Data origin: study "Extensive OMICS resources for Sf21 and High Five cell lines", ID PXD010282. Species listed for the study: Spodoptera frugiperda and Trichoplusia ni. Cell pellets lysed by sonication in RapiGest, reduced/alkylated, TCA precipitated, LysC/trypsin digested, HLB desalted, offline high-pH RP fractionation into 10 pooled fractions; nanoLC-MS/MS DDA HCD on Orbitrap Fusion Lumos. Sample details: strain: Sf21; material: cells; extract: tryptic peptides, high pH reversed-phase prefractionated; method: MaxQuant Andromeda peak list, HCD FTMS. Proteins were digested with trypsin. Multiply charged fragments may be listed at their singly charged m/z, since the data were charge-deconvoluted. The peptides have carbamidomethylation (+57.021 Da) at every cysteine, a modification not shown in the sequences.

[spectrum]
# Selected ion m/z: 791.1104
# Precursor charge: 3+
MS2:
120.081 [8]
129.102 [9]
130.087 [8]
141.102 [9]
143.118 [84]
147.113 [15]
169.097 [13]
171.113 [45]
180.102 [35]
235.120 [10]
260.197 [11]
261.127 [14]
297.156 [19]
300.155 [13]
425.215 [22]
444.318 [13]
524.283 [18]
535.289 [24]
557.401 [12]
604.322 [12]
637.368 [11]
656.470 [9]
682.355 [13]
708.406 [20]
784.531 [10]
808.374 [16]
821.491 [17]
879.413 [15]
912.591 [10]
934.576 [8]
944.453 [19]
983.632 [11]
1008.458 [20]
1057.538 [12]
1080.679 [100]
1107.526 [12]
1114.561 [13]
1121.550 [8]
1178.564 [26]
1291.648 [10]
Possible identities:
* AVEAGM(ox)PHIANALPAQQVLALLK - probable
Precursor mass error: +0.0 ppm | Explained intensity: 70% | Backbone bonds with an ion: 13 of 22 | Organism: Spodoptera frugiperda | Observed mass: 2370.309 Da
Ion assignments: y1 (147.113), y2 (260.197), y4 (444.318), y5 (557.401), y6 (656.470), y7 (784.531), y8 (912.591), y9 (983.632), y10 (1080.679), b2 (171.113), b3 (300.155), b11 (1107.526), b12 (1178.564), b13 (1291.648), y1-H2O (129.102), y1-NH3 (130.087), b12-CH4SO (1114.561), a2 (143.118), int. PA-CO (141.102), int. PA (169.097), int. PH (235.120), int. PAQ (297.156), int. PAQQ (425.215), int. PAQQV (524.283), int. PHIANA (604.322), int. PAQQVL (637.368)